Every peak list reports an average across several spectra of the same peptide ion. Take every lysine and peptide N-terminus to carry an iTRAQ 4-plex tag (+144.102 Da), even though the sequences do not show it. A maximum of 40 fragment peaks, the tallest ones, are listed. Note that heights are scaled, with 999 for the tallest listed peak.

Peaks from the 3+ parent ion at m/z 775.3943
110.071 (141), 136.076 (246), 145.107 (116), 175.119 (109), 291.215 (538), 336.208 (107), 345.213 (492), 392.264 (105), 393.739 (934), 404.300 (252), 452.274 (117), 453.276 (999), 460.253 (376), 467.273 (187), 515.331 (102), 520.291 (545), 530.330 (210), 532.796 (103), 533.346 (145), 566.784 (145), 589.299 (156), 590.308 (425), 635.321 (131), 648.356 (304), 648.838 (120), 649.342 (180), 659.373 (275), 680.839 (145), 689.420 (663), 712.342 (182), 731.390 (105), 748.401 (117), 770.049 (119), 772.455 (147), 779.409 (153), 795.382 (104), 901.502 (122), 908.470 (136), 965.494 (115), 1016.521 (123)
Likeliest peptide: KGTNPFMDEDELEELLR (confident)
PTMs: only the fixed ones
Molecular formula: C95[13C]6H162N24[15N]2O34S
Backbone bonds with an ion: 11 of 16
Assignments:
110.071 141 unassigned
136.076 246 unassigned
145.107 116 cleaved tag
175.119 109 y1
291.215 538 unassigned
336.208 107 b4-H2O 2+
345.213 492 b4 2+
392.264 105 unassigned
393.739 934 b5 2+
404.300 252 unassigned
452.274 117 unassigned
453.276 999 unassigned
460.253 376 unassigned
467.273 187 b6 2+
515.331 102 unassigned
520.291 545 unassigned
530.330 210 y4
532.796 103 b7 2+
533.346 145 unassigned
566.784 145 unassigned
589.299 156 unassigned
590.308 425 b8 2+
635.321 131 unassigned
648.356 304 unassigned
648.838 120 unassigned
649.342 180 unassigned
659.373 275 y5
680.839 145 unassigned
689.420 663 b4
712.342 182 b10 2+
731.390 105 unassigned
748.401 117 unassigned
770.049 119 unassigned
772.455 147 y6
779.409 153 unassigned
795.382 104 unassigned
901.502 122 y7
908.470 136 unassigned
965.494 115 unassigned
1016.521 123 y8

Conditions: The analysed material came from Plasmodium falciparum. Precursor fragmentation: HCD.